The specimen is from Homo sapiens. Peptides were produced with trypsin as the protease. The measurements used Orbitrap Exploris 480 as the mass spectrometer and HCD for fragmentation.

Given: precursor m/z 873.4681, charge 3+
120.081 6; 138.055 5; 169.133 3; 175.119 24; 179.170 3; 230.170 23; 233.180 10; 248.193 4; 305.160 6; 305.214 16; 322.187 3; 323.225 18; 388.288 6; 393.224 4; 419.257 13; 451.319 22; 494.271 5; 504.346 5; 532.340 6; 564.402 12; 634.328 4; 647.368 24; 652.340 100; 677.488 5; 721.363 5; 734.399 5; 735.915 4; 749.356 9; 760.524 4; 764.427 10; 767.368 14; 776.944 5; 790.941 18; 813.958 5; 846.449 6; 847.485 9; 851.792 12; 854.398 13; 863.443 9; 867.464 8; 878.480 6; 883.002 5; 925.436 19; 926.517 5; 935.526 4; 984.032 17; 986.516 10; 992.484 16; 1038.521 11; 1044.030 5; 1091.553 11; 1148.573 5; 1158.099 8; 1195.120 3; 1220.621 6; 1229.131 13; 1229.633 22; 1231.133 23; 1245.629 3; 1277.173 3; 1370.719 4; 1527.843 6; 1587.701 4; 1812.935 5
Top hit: [TMTpro]-NIDSEEVGK[TMTpro]IASN[Deamidated]SATAFR
How sure: secure
Formula: C100[13C]14H186N26[15N]4O39 | Calculated mass: 2617.3845 Da | Share of listed intensity explained: 64% | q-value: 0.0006 | Source protein: Collagen alpha-3(VI) chain (COL6A3, P12111) | Residues: 1780-1798 | Residues the ladder does not order: S14-A15
Annotated peaks:
120.081 6 = F immonium; 138.055 5 = unknown; 169.133 3 = unknown; 175.119 24 = y1; 179.170 3 = unknown; 230.170 23 = unknown; 233.180 10 = unknown; 248.193 4 = unknown; 305.160 6 = y2-NH3; 305.214 16 = cleaved tag; 322.187 3 = y2; 323.225 18 = unknown; 388.288 6 = unknown; 393.224 4 = y3; 419.257 13 = b1; 451.319 22 = unknown; 494.271 5 = y4; 504.346 5 = a2; 532.340 6 = b2; 564.402 12 = unknown; 634.328 4 = y6-H2O; 647.368 24 = b3; 652.340 100 = y6; 677.488 5 = unknown; 721.363 5 = unknown; 734.399 5 = b4; 735.915 4 = y11++; 749.356 9 = y7-H2O; 760.524 4 = unknown; 764.427 10 = y12++; 767.368 14 = y7; 776.944 5 = unknown; 790.941 18 = b9++; 813.958 5 = y13++; 846.449 6 = unknown; 847.485 9 = b10++; 851.792 12 = unknown; 854.398 13 = y8; 863.443 9 = b5; 867.464 8 = p-H2O+++; 878.480 6 = y14++; 883.002 5 = b11++; 925.436 19 = y9; 926.517 5 = b12++; 935.526 4 = unknown; 984.032 17 = b13++; 986.516 10 = y16++; 992.484 16 = b6; 1038.521 11 = y10; 1044.030 5 = y17++; 1091.553 11 = b7; 1148.573 5 = b8; 1158.099 8 = unknown; 1195.120 3 = unknown; 1220.621 6 = unknown; 1229.131 13 = unknown; 1229.633 22 = unknown; 1231.133 23 = unknown; 1245.629 3 = unknown; 1277.173 3 = unknown; 1370.719 4 = unknown; 1527.843 6 = y12; 1587.701 4 = unknown; 1812.935 5 = unknown